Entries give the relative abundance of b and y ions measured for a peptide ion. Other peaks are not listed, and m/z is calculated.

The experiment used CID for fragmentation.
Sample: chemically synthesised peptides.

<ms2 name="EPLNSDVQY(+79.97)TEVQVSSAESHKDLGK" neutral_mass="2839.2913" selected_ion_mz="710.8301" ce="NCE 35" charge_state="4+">
<peaks>
<pt mz="233.138" intensity="2" assignment="y6^3"/>
<pt mz="317.218" intensity="5" assignment="y3"/>
<pt mz="340.187" intensity="1" assignment="b3"/>
<pt mz="386.863" intensity="1" assignment="y11^3"/>
<pt mz="392.719" intensity="1" assignment="y7^2"/>
<pt mz="454.230" intensity="2" assignment="b4"/>
<pt mz="457.241" intensity="4" assignment="y8^2"/>
<pt mz="462.572" intensity="3" assignment="y13^3"/>
<pt mz="492.759" intensity="2" assignment="y9^2"/>
<pt mz="495.595" intensity="14" assignment="y14^3"/>
<pt mz="536.275" intensity="8" assignment="y10^2"/>
<pt mz="538.609" intensity="3" assignment="y15^3"/>
<pt mz="541.262" intensity="2" assignment="b5"/>
<pt mz="560.340" intensity="2" assignment="y5"/>
<pt mz="572.292" intensity="9" assignment="y16^3"/>
<pt mz="579.791" intensity="46" assignment="y11^2"/>
<pt mz="629.325" intensity="32" assignment="y12^2"/>
<pt mz="653.302" intensity="36" assignment="y17^3"/>
<pt mz="656.289" intensity="7" assignment="b6"/>
<pt mz="693.355" intensity="100" assignment="y13^2"/>
<pt mz="695.988" intensity="24" assignment="y18^3"/>
<pt mz="697.399" intensity="36" assignment="y6"/>
<pt mz="729.011" intensity="14" assignment="y19^3"/>
<pt mz="742.889" intensity="73" assignment="y14^2"/>
<pt mz="755.357" intensity="8" assignment="b7"/>
<pt mz="767.353" intensity="9" assignment="y20^3"/>
<pt mz="784.431" intensity="5" assignment="y7"/>
<pt mz="796.364" intensity="25" assignment="y21^3"/>
<pt mz="803.692" intensity="1" assignment="b21^3"/>
<pt mz="807.410" intensity="30" assignment="y15^2"/>
<pt mz="834.378" intensity="13" assignment="y22^3"/>
<pt mz="857.934" intensity="41" assignment="y16^2"/>
<pt mz="872.073" intensity="4" assignment="y23^3"/>
<pt mz="879.729" intensity="1" assignment="b23^3"/>
<pt mz="883.416" intensity="12" assignment="b8"/>
<pt mz="898.736" intensity="2" assignment="b24^3"/>
<pt mz="904.424" intensity="2" assignment="y24^3"/>
<pt mz="979.449" intensity="30" assignment="y17^2"/>
<pt mz="984.511" intensity="2" assignment="y9"/>
<pt mz="1043.478" intensity="3" assignment="y18^2"/>
<pt mz="1126.445" intensity="3" assignment="b9"/>
<pt mz="1158.575" intensity="1" assignment="y11"/>
<pt mz="1194.042" intensity="1" assignment="y21^2"/>
<pt mz="1227.493" intensity="1" assignment="b10"/>
<pt mz="1356.536" intensity="3" assignment="b11"/>
</peaks>
</ms2>

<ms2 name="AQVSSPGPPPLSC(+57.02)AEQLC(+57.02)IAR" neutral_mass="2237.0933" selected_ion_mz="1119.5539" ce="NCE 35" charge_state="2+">
<peaks>
<pt mz="519.271" intensity="5" assignment="y4"/>
<pt mz="632.355" intensity="4" assignment="y5"/>
<pt mz="757.876" intensity="1" assignment="y13^2"/>
<pt mz="760.413" intensity="4" assignment="y6"/>
<pt mz="806.403" intensity="15" assignment="y14^2"/>
<pt mz="834.913" intensity="4" assignment="y15^2"/>
<pt mz="883.440" intensity="100" assignment="y16^2"/>
<pt mz="889.456" intensity="3" assignment="y7"/>
<pt mz="918.468" intensity="2" assignment="b10"/>
<pt mz="926.956" intensity="19" assignment="y17^2"/>
<pt mz="960.493" intensity="4" assignment="y8"/>
<pt mz="970.472" intensity="9" assignment="y18^2"/>
<pt mz="1020.006" intensity="9" assignment="y19^2"/>
<pt mz="1031.552" intensity="2" assignment="b11"/>
<pt mz="1084.035" intensity="2" assignment="y20^2"/>
<pt mz="1207.556" intensity="6" assignment="y10"/>
<pt mz="1349.652" intensity="1" assignment="b14"/>
<pt mz="1417.693" intensity="3" assignment="y12"/>
<pt mz="1478.694" intensity="2" assignment="b15"/>
<pt mz="1514.745" intensity="6" assignment="y13"/>
<pt mz="1606.753" intensity="2" assignment="b16"/>
<pt mz="1611.798" intensity="9" assignment="y14"/>
<pt mz="1668.820" intensity="4" assignment="y15"/>
<pt mz="1719.837" intensity="3" assignment="b17"/>
<pt mz="1765.872" intensity="14" assignment="y16"/>
<pt mz="1852.904" intensity="2" assignment="y17"/>
<pt mz="1879.868" intensity="1" assignment="b18"/>
<pt mz="1992.952" intensity="1" assignment="b19"/>
</peaks>
</ms2>

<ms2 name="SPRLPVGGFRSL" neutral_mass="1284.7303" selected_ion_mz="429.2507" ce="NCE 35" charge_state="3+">
<peaks>
<pt mz="219.134" intensity="2" assignment="y2"/>
<pt mz="261.655" intensity="5" assignment="y4^2"/>
<pt mz="276.169" intensity="69" assignment="b5^2"/>
<pt mz="290.166" intensity="13" assignment="y5^2"/>
<pt mz="318.677" intensity="47" assignment="y6^2"/>
<pt mz="325.703" intensity="62" assignment="b6^2"/>
<pt mz="341.193" intensity="2" assignment="b3"/>
<pt mz="354.214" intensity="11" assignment="b7^2"/>
<pt mz="375.235" intensity="8" assignment="y3"/>
<pt mz="382.724" intensity="12" assignment="b8^2"/>
<pt mz="416.737" intensity="4" assignment="y8^2"/>
<pt mz="454.277" intensity="15" assignment="b4"/>
<pt mz="456.259" intensity="4" assignment="b9^2"/>
<pt mz="522.303" intensity="18" assignment="y4"/>
<pt mz="534.309" intensity="2" assignment="b10^2"/>
<pt mz="551.330" intensity="6" assignment="b5"/>
<pt mz="577.825" intensity="6" assignment="b11^2"/>
<pt mz="579.325" intensity="15" assignment="y5"/>
<pt mz="599.856" intensity="2" assignment="y11^2"/>
<pt mz="636.346" intensity="100" assignment="y6"/>
<pt mz="650.398" intensity="28" assignment="b6"/>
<pt mz="707.420" intensity="6" assignment="b7"/>
<pt mz="735.415" intensity="4" assignment="y7"/>
</peaks>
</ms2>

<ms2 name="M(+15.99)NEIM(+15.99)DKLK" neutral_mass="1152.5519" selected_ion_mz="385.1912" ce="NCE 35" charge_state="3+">
<peaks>
<pt mz="262.086" intensity="25" assignment="b2"/>
<pt mz="325.681" intensity="75" assignment="y5^2"/>
<pt mz="446.744" intensity="100" assignment="y7^2"/>
<pt mz="503.319" intensity="100" assignment="y4"/>
<pt mz="504.212" intensity="75" assignment="b4"/>
</peaks>
</ms2>

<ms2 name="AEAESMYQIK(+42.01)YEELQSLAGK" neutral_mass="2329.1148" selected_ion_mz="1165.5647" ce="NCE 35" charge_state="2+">
<peaks>
<pt mz="388.255" intensity="3" assignment="y4"/>
<pt mz="401.167" intensity="4" assignment="b4"/>
<pt mz="475.287" intensity="19" assignment="y5"/>
<pt mz="603.346" intensity="13" assignment="y6"/>
<pt mz="619.239" intensity="7" assignment="b6"/>
<pt mz="654.346" intensity="2" assignment="y11^2"/>
<pt mz="678.811" intensity="2" assignment="b11^2"/>
<pt mz="710.888" intensity="1" assignment="y12^2"/>
<pt mz="716.430" intensity="13" assignment="y7"/>
<pt mz="774.917" intensity="2" assignment="y13^2"/>
<pt mz="782.303" intensity="10" assignment="b7"/>
<pt mz="807.853" intensity="2" assignment="b13^2"/>
<pt mz="845.473" intensity="28" assignment="y8"/>
<pt mz="864.395" intensity="7" assignment="b14^2"/>
<pt mz="910.361" intensity="17" assignment="b8"/>
<pt mz="921.969" intensity="3" assignment="y15^2"/>
<pt mz="928.425" intensity="1" assignment="b15^2"/>
<pt mz="965.485" intensity="4" assignment="y16^2"/>
<pt mz="971.941" intensity="4" assignment="b16^2"/>
<pt mz="974.515" intensity="44" assignment="y9"/>
<pt mz="1023.445" intensity="38" assignment="b9"/>
<pt mz="1028.483" intensity="2" assignment="b17^2"/>
<pt mz="1030.006" intensity="21" assignment="y17^2"/>
<pt mz="1064.001" intensity="3" assignment="b18^2"/>
<pt mz="1065.525" intensity="14" assignment="y18^2"/>
<pt mz="1092.512" intensity="49" assignment="b19^2"/>
<pt mz="1130.046" intensity="5" assignment="y19^2"/>
<pt mz="1137.579" intensity="98" assignment="y10"/>
<pt mz="1193.551" intensity="38" assignment="b10"/>
<pt mz="1307.684" intensity="100" assignment="y11"/>
<pt mz="1356.614" intensity="26" assignment="b11"/>
<pt mz="1420.768" intensity="39" assignment="y12"/>
<pt mz="1485.657" intensity="14" assignment="b12"/>
<pt mz="1548.827" intensity="25" assignment="y13"/>
<pt mz="1614.699" intensity="8" assignment="b13"/>
<pt mz="1711.890" intensity="25" assignment="y14"/>
<pt mz="1727.783" intensity="11" assignment="b14"/>
<pt mz="1842.931" intensity="5" assignment="y15"/>
<pt mz="1855.842" intensity="9" assignment="b15"/>
<pt mz="1929.963" intensity="3" assignment="y16"/>
<pt mz="1942.874" intensity="3" assignment="b16"/>
</peaks>
</ms2>

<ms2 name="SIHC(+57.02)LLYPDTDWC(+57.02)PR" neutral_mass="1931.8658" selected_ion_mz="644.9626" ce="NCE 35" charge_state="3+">
<peaks>
<pt mz="272.172" intensity="4" assignment="y2"/>
<pt mz="417.682" intensity="2" assignment="y6^2"/>
<pt mz="432.202" intensity="7" assignment="y3"/>
<pt mz="444.226" intensity="14" assignment="b7^2"/>
<pt mz="475.195" intensity="15" assignment="y7^2"/>
<pt mz="492.752" intensity="4" assignment="b8^2"/>
<pt mz="523.722" intensity="100" assignment="y8^2"/>
<pt mz="550.266" intensity="3" assignment="b9^2"/>
<pt mz="600.790" intensity="8" assignment="b10^2"/>
<pt mz="605.253" intensity="20" assignment="y9^2"/>
<pt mz="611.297" intensity="2" assignment="b5"/>
<pt mz="618.282" intensity="9" assignment="y4"/>
<pt mz="658.303" intensity="2" assignment="b11^2"/>
<pt mz="661.795" intensity="1" assignment="y10^2"/>
<pt mz="724.381" intensity="14" assignment="b6"/>
<pt mz="733.309" intensity="6" assignment="y5"/>
<pt mz="751.343" intensity="9" assignment="b12^2"/>
<pt mz="831.358" intensity="8" assignment="b13^2"/>
<pt mz="834.356" intensity="4" assignment="y6"/>
<pt mz="866.882" intensity="1" assignment="y13^2"/>
<pt mz="887.444" intensity="56" assignment="b7"/>
<pt mz="949.383" intensity="3" assignment="y7"/>
<pt mz="1046.436" intensity="13" assignment="y8"/>
<pt mz="1099.524" intensity="2" assignment="b9"/>
</peaks>
</ms2>

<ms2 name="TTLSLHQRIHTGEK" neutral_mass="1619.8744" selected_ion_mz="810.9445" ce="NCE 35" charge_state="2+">
<peaks>
<pt mz="276.155" intensity="1" assignment="y2"/>
<pt mz="316.187" intensity="2" assignment="b3"/>
<pt mz="333.177" intensity="9" assignment="y3"/>
<pt mz="403.219" intensity="1" assignment="b4"/>
<pt mz="434.225" intensity="23" assignment="y4"/>
<pt mz="484.767" intensity="2" assignment="y8^2"/>
<pt mz="516.303" intensity="2" assignment="b5"/>
<pt mz="553.297" intensity="18" assignment="y9^2"/>
<pt mz="571.283" intensity="16" assignment="y5"/>
<pt mz="594.336" intensity="14" assignment="b10^2"/>
<pt mz="609.839" intensity="5" assignment="y10^2"/>
<pt mz="644.860" intensity="11" assignment="b11^2"/>
<pt mz="653.362" intensity="23" assignment="b6"/>
<pt mz="673.370" intensity="12" assignment="b12^2"/>
<pt mz="684.367" intensity="12" assignment="y6"/>
<pt mz="709.897" intensity="17" assignment="y12^2"/>
<pt mz="737.892" intensity="100" assignment="b13^2"/>
<pt mz="760.421" intensity="6" assignment="y13^2"/>
<pt mz="781.420" intensity="18" assignment="b7"/>
<pt mz="840.469" intensity="21" assignment="y7"/>
<pt mz="937.521" intensity="22" assignment="b8"/>
<pt mz="968.527" intensity="21" assignment="y8"/>
<pt mz="1050.605" intensity="30" assignment="b9"/>
<pt mz="1105.586" intensity="25" assignment="y9"/>
<pt mz="1187.664" intensity="37" assignment="b10"/>
<pt mz="1218.670" intensity="5" assignment="y10"/>
<pt mz="1288.712" intensity="7" assignment="b11"/>
<pt mz="1305.702" intensity="4" assignment="y11"/>
<pt mz="1345.734" intensity="1" assignment="b12"/>
<pt mz="1474.776" intensity="2" assignment="b13"/>
</peaks>
</ms2>

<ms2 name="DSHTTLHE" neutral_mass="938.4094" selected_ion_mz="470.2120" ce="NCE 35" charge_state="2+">
<peaks>
<pt mz="148.060" intensity="4" assignment="y1"/>
<pt mz="203.066" intensity="1" assignment="b2"/>
<pt mz="285.119" intensity="16" assignment="y2"/>
<pt mz="340.125" intensity="11" assignment="b3"/>
<pt mz="369.182" intensity="100" assignment="y6^2"/>
<pt mz="396.685" intensity="75" assignment="b7^2"/>
<pt mz="398.203" intensity="9" assignment="y3"/>
<pt mz="412.698" intensity="50" assignment="y7^2"/>
<pt mz="441.173" intensity="10" assignment="b4"/>
<pt mz="499.251" intensity="12" assignment="y4"/>
<pt mz="542.221" intensity="4" assignment="b5"/>
<pt mz="600.299" intensity="40" assignment="y5"/>
<pt mz="655.305" intensity="12" assignment="b6"/>
<pt mz="737.358" intensity="5" assignment="y6"/>
<pt mz="792.363" intensity="7" assignment="b7"/>
</peaks>
</ms2>

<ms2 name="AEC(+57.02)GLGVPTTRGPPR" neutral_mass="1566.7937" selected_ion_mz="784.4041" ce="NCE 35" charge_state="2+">
<peaks>
<pt mz="272.172" intensity="2" assignment="y2"/>
<pt mz="361.118" intensity="2" assignment="b3"/>
<pt mz="369.224" intensity="5" assignment="y3"/>
<pt mz="418.139" intensity="1" assignment="b4"/>
<pt mz="426.246" intensity="12" assignment="y4"/>
<pt mz="441.251" intensity="4" assignment="y8^2"/>
<pt mz="490.785" intensity="1" assignment="y9^2"/>
<pt mz="519.296" intensity="5" assignment="y10^2"/>
<pt mz="531.223" intensity="1" assignment="b5"/>
<pt mz="571.785" intensity="3" assignment="b11^2"/>
<pt mz="575.838" intensity="2" assignment="y11^2"/>
<pt mz="582.347" intensity="1" assignment="y5"/>
<pt mz="588.245" intensity="8" assignment="b6"/>
<pt mz="600.296" intensity="2" assignment="b12^2"/>
<pt mz="604.349" intensity="9" assignment="y12^2"/>
<pt mz="648.822" intensity="1" assignment="b13^2"/>
<pt mz="683.395" intensity="4" assignment="y6"/>
<pt mz="684.364" intensity="100" assignment="y13^2"/>
<pt mz="687.313" intensity="6" assignment="b7"/>
<pt mz="748.886" intensity="4" assignment="y14^2"/>
<pt mz="881.495" intensity="15" assignment="y8"/>
<pt mz="980.564" intensity="1" assignment="y9"/>
<pt mz="1037.585" intensity="2" assignment="y10"/>
<pt mz="1142.562" intensity="10" assignment="b11"/>
<pt mz="1199.584" intensity="6" assignment="b12"/>
<pt mz="1393.689" intensity="2" assignment="b14"/>
</peaks>
</ms2>

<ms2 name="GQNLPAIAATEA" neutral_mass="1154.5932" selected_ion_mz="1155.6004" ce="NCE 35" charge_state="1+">
<peaks>
<pt mz="413.214" intensity="2" assignment="b4"/>
<pt mz="575.304" intensity="4" assignment="y6"/>
<pt mz="581.304" intensity="5" assignment="b6"/>
<pt mz="694.388" intensity="43" assignment="b7"/>
<pt mz="743.393" intensity="53" assignment="y8"/>
<pt mz="765.425" intensity="30" assignment="b8"/>
<pt mz="836.462" intensity="35" assignment="b9"/>
<pt mz="856.477" intensity="9" assignment="y9"/>
<pt mz="937.510" intensity="44" assignment="b10"/>
<pt mz="970.520" intensity="5" assignment="y10"/>
<pt mz="1066.553" intensity="100" assignment="b11"/>
</peaks>
</ms2>

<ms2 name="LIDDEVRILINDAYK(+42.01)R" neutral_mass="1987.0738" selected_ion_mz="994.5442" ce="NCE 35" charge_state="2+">
<peaks>
<pt mz="342.202" intensity="1" assignment="b3"/>
<pt mz="345.224" intensity="1" assignment="y2"/>
<pt mz="508.288" intensity="2" assignment="y3"/>
<pt mz="579.325" intensity="81" assignment="y4"/>
<pt mz="652.378" intensity="3" assignment="y10^2"/>
<pt mz="685.340" intensity="2" assignment="b6"/>
<pt mz="694.352" intensity="6" assignment="y5"/>
<pt mz="701.912" intensity="56" assignment="y11^2"/>
<pt mz="766.433" intensity="68" assignment="y12^2"/>
<pt mz="808.395" intensity="13" assignment="y6"/>
<pt mz="823.947" intensity="98" assignment="y13^2"/>
<pt mz="841.441" intensity="10" assignment="b7"/>
<pt mz="881.460" intensity="8" assignment="y14^2"/>
<pt mz="921.479" intensity="14" assignment="y7"/>
<pt mz="938.002" intensity="5" assignment="y15^2"/>
<pt mz="954.525" intensity="9" assignment="b8"/>
<pt mz="1034.563" intensity="18" assignment="y8"/>
<pt mz="1067.609" intensity="7" assignment="b9"/>
<pt mz="1147.647" intensity="18" assignment="y9"/>
<pt mz="1180.694" intensity="8" assignment="b10"/>
<pt mz="1294.737" intensity="7" assignment="b11"/>
<pt mz="1409.763" intensity="100" assignment="b12"/>
<pt mz="1480.801" intensity="5" assignment="b13"/>
<pt mz="1643.864" intensity="8" assignment="b14"/>
<pt mz="1813.969" intensity="8" assignment="b15"/>
</peaks>
</ms2>

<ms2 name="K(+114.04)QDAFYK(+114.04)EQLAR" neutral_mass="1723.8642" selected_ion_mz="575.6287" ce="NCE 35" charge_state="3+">
<peaks>
<pt mz="175.119" intensity="7" assignment="y1"/>
<pt mz="244.153" intensity="2" assignment="y4^2"/>
<pt mz="246.156" intensity="19" assignment="y2"/>
<pt mz="308.674" intensity="1" assignment="y5^2"/>
<pt mz="359.240" intensity="29" assignment="y3"/>
<pt mz="371.204" intensity="9" assignment="b2"/>
<pt mz="429.743" intensity="38" assignment="y6^2"/>
<pt mz="434.203" intensity="2" assignment="b6^2"/>
<pt mz="486.231" intensity="12" assignment="b3"/>
<pt mz="487.299" intensity="54" assignment="y4"/>
<pt mz="511.275" intensity="65" assignment="y7^2"/>
<pt mz="555.272" intensity="56" assignment="b7^2"/>
<pt mz="557.268" intensity="84" assignment="b4"/>
<pt mz="584.809" intensity="5" assignment="y8^2"/>
<pt mz="616.341" intensity="100" assignment="y5"/>
<pt mz="620.328" intensity="32" assignment="y9^2"/>
<pt mz="677.841" intensity="17" assignment="y10^2"/>
<pt mz="683.823" intensity="13" assignment="b9^2"/>
<pt mz="704.336" intensity="41" assignment="b5"/>
<pt mz="740.365" intensity="13" assignment="b10^2"/>
<pt mz="741.870" intensity="4" assignment="y11^2"/>
<pt mz="775.884" intensity="15" assignment="b11^2"/>
<pt mz="858.479" intensity="17" assignment="y6"/>
<pt mz="867.400" intensity="36" assignment="b6"/>
<pt mz="1021.543" intensity="5" assignment="y7"/>
<pt mz="1109.537" intensity="3" assignment="b7"/>
</peaks>
</ms2>

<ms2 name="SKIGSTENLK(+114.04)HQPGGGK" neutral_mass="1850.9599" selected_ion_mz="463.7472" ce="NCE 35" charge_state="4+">
<peaks>
<pt mz="147.113" intensity="1" assignment="y1"/>
<pt mz="204.134" intensity="1" assignment="y2"/>
<pt mz="208.119" intensity="7" assignment="y5^2"/>
<pt mz="216.134" intensity="20" assignment="b2"/>
<pt mz="261.156" intensity="3" assignment="y3"/>
<pt mz="272.148" intensity="2" assignment="y6^2"/>
<pt mz="287.663" intensity="3" assignment="b6^2"/>
<pt mz="318.177" intensity="6" assignment="y4"/>
<pt mz="329.218" intensity="10" assignment="b3"/>
<pt mz="340.677" intensity="11" assignment="y7^2"/>
<pt mz="345.861" intensity="7" assignment="y9^3"/>
<pt mz="352.185" intensity="5" assignment="b7^2"/>
<pt mz="383.876" intensity="18" assignment="y10^3"/>
<pt mz="386.240" intensity="6" assignment="b4"/>
<pt mz="391.547" intensity="3" assignment="b10^3"/>
<pt mz="409.206" intensity="3" assignment="b8^2"/>
<pt mz="415.230" intensity="48" assignment="y5"/>
<pt mz="426.890" intensity="9" assignment="y11^3"/>
<pt mz="437.233" intensity="10" assignment="b11^3"/>
<pt mz="473.272" intensity="5" assignment="b5"/>
<pt mz="479.920" intensity="16" assignment="b12^3"/>
<pt mz="489.583" intensity="14" assignment="y13^3"/>
<pt mz="508.590" intensity="27" assignment="y14^3"/>
<pt mz="512.271" intensity="3" assignment="b13^3"/>
<pt mz="518.288" intensity="22" assignment="y9^2"/>
<pt mz="531.278" intensity="5" assignment="b14^3"/>
<pt mz="543.289" intensity="7" assignment="y6"/>
<pt mz="546.285" intensity="100" assignment="y15^3"/>
<pt mz="550.285" intensity="5" assignment="b15^3"/>
<pt mz="569.292" intensity="4" assignment="b16^3"/>
<pt mz="574.320" intensity="13" assignment="b6"/>
<pt mz="575.310" intensity="73" assignment="y10^2"/>
<pt mz="586.817" intensity="6" assignment="b10^2"/>
<pt mz="588.983" intensity="3" assignment="y16^3"/>
<pt mz="639.831" intensity="10" assignment="y11^2"/>
<pt mz="655.347" intensity="21" assignment="b11^2"/>
<pt mz="680.347" intensity="3" assignment="y7"/>
<pt mz="690.355" intensity="6" assignment="y12^2"/>
<pt mz="703.362" intensity="7" assignment="b7"/>
<pt mz="719.376" intensity="13" assignment="b12^2"/>
<pt mz="733.871" intensity="5" assignment="y13^2"/>
<pt mz="762.382" intensity="15" assignment="y14^2"/>
<pt mz="817.405" intensity="5" assignment="b8"/>
</peaks>
</ms2>

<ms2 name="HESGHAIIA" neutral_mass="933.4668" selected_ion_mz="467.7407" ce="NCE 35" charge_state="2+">
<peaks>
<pt mz="203.139" intensity="8" assignment="y2"/>
<pt mz="267.109" intensity="2" assignment="b2"/>
<pt mz="274.614" intensity="2" assignment="b5^2"/>
<pt mz="310.133" intensity="17" assignment="b6^2"/>
<pt mz="366.675" intensity="72" assignment="b7^2"/>
<pt mz="387.260" intensity="1" assignment="y4"/>
<pt mz="423.217" intensity="100" assignment="b8^2"/>
<pt mz="548.221" intensity="2" assignment="b5"/>
<pt mz="619.258" intensity="6" assignment="b6"/>
<pt mz="668.373" intensity="2" assignment="y7"/>
<pt mz="732.342" intensity="21" assignment="b7"/>
</peaks>
</ms2>